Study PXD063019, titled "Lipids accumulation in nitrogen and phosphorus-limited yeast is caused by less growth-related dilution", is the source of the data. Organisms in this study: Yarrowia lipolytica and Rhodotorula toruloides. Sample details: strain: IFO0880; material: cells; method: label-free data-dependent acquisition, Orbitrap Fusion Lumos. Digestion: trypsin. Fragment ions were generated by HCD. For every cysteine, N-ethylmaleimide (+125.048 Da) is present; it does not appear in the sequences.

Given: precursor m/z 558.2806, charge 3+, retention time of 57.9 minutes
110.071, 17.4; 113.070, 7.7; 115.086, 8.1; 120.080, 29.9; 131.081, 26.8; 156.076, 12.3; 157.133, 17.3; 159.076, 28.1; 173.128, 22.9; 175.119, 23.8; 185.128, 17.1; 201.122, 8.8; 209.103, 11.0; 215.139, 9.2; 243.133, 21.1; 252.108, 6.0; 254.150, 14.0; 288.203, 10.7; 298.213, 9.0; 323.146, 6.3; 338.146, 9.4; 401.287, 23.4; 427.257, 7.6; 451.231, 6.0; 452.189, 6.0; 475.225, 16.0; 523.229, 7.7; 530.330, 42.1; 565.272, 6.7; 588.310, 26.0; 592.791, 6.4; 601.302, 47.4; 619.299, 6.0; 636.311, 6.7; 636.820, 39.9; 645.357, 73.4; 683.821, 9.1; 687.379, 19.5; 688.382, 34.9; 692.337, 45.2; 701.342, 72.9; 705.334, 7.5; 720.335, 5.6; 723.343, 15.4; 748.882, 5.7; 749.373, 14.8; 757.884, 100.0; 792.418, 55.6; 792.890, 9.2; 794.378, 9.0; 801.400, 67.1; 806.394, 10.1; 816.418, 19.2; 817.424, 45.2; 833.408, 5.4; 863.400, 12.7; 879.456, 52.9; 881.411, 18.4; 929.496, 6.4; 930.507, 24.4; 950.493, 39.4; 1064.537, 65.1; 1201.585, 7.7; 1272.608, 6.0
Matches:
1) ASIEAHNASFDELLR (0.99)
Intensity explained: 77%; Backbone bonds with an ion: 14 of 14; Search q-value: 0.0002
Peak annotations:
110.071, 17.4 "imm H"; 113.070, 7.7 "unassigned"; 115.086, 8.1 "unassigned"; 120.080, 29.9 "imm F"; 131.081, 26.8 "a2"; 156.076, 12.3 "unassigned"; 157.133, 17.3 "unassigned"; 159.076, 28.1 "b2"; 173.128, 22.9 "internal SI-CO"; 175.119, 23.8 "y1"; 185.128, 17.1 "unassigned"; 201.122, 8.8 "internal SI"; 209.103, 11.0 "internal AH"; 215.139, 9.2 "internal IE-CO"; 243.133, 21.1 "internal IE"; 252.108, 6.0 "internal HN"; 254.150, 14.0 "b3-H2O"; 288.203, 10.7 "y2"; 298.213, 9.0 "unassigned"; 323.146, 6.3 "internal AHN"; 338.146, 9.4 "internal EAH"; 401.287, 23.4 "y3"; 427.257, 7.6 "unassigned"; 451.231, 6.0 "internal IEAH"; 452.189, 6.0 "internal EAHN"; 475.225, 16.0 "unassigned"; 523.229, 7.7 "unassigned"; 530.330, 42.1 "y4"; 565.272, 6.7 "unassigned"; 588.310, 26.0 "unassigned"; 592.791, 6.4 "y10-NH3++"; 601.302, 47.4 "y10++"; 619.299, 6.0 "unassigned"; 636.311, 6.7 "unassigned"; 636.820, 39.9 "y11++"; 645.357, 73.4 "y5"; 683.821, 9.1 "unassigned"; 687.379, 19.5 "unassigned"; 688.382, 34.9 "unassigned"; 692.337, 45.2 "y12-H2O++"; 701.342, 72.9 "y12++"; 705.334, 7.5 "b7-H2O"; 720.335, 5.6 "unassigned"; 723.343, 15.4 "b7"; 748.882, 5.7 "y13-H2O++"; 749.373, 14.8 "y13-NH3++"; 757.884, 100.0 "y13++"; 792.418, 55.6 "y6"; 792.890, 9.2 "y14-NH3++"; 794.378, 9.0 "b8"; 801.400, 67.1 "y14++"; 806.394, 10.1 "unassigned"; 816.418, 19.2 "unassigned"; 817.424, 45.2 "unassigned"; 833.408, 5.4 "unassigned"; 863.400, 12.7 "b9-H2O"; 879.456, 52.9 "y7"; 881.411, 18.4 "b9"; 929.496, 6.4 "unassigned"; 930.507, 24.4 "unassigned"; 950.493, 39.4 "y8"; 1064.537, 65.1 "y9"; 1201.585, 7.7 "y10"; 1272.608, 6.0 "unassigned"
Probable second peptide in the scan: ALIEVIANDR [z=2] - b2 at 185.128, b3 at 298.213, b4 at 427.257, y4 at 475.225, y5 at 588.310, y6 at 687.379, y7 at 816.418